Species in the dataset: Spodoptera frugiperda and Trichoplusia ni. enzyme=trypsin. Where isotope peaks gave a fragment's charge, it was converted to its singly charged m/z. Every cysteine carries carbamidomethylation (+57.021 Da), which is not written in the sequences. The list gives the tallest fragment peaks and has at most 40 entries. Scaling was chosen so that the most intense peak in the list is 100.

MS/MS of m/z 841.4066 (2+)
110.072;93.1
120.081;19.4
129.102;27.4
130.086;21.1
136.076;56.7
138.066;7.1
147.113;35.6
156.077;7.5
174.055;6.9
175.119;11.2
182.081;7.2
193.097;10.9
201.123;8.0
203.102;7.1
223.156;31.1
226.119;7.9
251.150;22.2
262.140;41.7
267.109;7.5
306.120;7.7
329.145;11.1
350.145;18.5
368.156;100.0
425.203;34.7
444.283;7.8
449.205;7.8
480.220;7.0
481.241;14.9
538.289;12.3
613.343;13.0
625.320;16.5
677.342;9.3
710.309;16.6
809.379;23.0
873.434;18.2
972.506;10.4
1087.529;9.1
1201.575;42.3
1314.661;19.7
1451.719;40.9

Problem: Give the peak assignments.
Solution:
147.113  y1 +K
262.140  y2 +D
425.203  y3 +Y
538.289  y4 +L
625.320  y5 +S
873.434  y7 +FT
972.506  y8 +V
1087.529  y9 +D
1201.575  y10 +N
1314.661  y11 +I
1451.719  y12 +H
368.156  b3 +TEH
481.241  b4 +I
710.309  b6 +ND
809.379  b7 +V
129.102  y1-H2O
130.086  y1-NH3
350.145  b3-H2O
203.102  a2
201.123  internal SL
223.156  internal HI-CO
251.150  internal HI
267.109  internal EH
329.145  internal NDV
480.220  internal HIND
110.072  immonium H
120.081  immonium F
136.076  immonium Y

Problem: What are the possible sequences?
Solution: TEHINDVFTSLYDK [confident]

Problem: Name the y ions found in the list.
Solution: y1, y2, y3, y4, y5, y7, y8, y9, y10, y11 and y12.

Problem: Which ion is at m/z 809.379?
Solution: m/z 809.379 is labelled b7, which refers to the first 7 residues (TEHINDV), charge 1+.

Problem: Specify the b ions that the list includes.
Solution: b3, b4, b6 and b7.